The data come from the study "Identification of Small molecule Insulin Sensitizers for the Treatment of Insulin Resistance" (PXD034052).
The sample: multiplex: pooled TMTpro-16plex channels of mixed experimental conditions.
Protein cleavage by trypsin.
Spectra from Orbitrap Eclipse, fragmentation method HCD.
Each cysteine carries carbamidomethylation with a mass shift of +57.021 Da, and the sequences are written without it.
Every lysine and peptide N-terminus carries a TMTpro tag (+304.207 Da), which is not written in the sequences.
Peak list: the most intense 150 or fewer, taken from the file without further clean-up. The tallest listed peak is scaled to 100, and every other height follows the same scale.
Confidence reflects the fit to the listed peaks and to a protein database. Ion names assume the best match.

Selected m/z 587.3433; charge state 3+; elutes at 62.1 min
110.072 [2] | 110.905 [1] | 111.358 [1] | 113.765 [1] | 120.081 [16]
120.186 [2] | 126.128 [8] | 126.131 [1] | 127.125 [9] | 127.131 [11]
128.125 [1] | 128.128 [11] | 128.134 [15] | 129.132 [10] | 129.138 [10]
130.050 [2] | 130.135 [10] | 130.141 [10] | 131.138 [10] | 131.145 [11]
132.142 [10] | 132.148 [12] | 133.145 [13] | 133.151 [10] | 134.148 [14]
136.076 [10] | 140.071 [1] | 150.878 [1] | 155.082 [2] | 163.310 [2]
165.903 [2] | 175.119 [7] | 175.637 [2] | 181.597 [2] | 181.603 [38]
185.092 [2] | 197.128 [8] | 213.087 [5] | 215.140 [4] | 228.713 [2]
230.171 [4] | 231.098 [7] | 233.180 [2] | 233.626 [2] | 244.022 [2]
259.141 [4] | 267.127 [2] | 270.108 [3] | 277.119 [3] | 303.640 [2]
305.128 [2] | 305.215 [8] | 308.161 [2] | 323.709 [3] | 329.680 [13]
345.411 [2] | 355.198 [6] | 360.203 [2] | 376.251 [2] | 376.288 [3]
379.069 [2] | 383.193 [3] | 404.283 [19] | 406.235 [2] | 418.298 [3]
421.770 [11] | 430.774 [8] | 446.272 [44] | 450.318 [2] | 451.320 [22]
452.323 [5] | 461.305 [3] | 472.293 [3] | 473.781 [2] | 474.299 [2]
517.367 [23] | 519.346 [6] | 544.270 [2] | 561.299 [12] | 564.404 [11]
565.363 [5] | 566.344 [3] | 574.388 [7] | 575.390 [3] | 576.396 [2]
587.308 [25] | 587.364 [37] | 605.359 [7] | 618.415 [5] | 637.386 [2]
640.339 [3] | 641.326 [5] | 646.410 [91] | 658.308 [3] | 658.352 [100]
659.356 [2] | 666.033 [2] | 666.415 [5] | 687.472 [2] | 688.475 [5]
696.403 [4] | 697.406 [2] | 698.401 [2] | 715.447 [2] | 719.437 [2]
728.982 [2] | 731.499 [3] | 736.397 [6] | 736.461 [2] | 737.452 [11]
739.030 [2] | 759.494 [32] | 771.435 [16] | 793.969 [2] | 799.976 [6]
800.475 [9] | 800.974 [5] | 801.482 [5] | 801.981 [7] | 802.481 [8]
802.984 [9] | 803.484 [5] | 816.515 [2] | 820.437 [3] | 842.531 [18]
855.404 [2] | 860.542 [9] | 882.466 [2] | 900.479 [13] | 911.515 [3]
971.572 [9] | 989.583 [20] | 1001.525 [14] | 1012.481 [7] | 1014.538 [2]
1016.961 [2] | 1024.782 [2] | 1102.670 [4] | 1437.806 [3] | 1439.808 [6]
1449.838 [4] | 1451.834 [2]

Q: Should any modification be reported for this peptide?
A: Modifications to report: none.

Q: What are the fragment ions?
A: 175.119 -> y1; 446.272 -> y4; 561.299 -> y5; 658.352 -> y6; 329.680 -> y6 2+; 771.435 -> y7; 900.479 -> y8; 1001.525 -> y9; 404.283 -> b1; 517.367 -> b2; 646.410 -> b3; 759.494 -> b4; 860.542 -> b5; 989.583 -> b6; 1102.670 -> b7; 259.141 -> y2-NH3; 544.270 -> y5-NH3; 640.339 -> y6-H2O; 641.326 -> y6-NH3; 882.466 -> y8-H2O; 842.531 -> b5-H2O; 971.572 -> b6-H2O; 376.288 -> a1; 618.415 -> a3; 731.499 -> a4; 185.092 -> PD-CO internal; 197.128 -> IT-H2O internal; 213.087 -> PD internal; 215.140 -> IT internal; 231.098 -> TE internal; 270.108 -> PDG internal; 383.193 -> LPDG internal; 305.215 -> tag ion; 126.128 -> reporter; 126.131 -> reporter; 127.125 -> reporter; 127.131 -> reporter; 128.125 -> reporter; 128.128 -> reporter; 128.134 -> reporter; 129.132 -> reporter; 129.138 -> reporter; 130.135 -> reporter; 130.141 -> reporter; 131.138 -> reporter; 131.145 -> reporter; 132.142 -> reporter; 132.148 -> reporter; 133.145 -> reporter; 133.151 -> reporter; 134.148 -> reporter; 659.356 -> y6 13C

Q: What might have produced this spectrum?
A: VLEITELPDGITR
Assignment confidence: firm, 99%

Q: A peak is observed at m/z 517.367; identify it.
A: The signal at m/z 517.367 is annotated b2: the first 2 residues (VL), charge 1+.

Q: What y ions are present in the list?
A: y1, y4, y5, y6, y7, y8 and y9.

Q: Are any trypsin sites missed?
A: None.

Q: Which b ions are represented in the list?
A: b1, b2, b3, b4, b5, b6 and b7.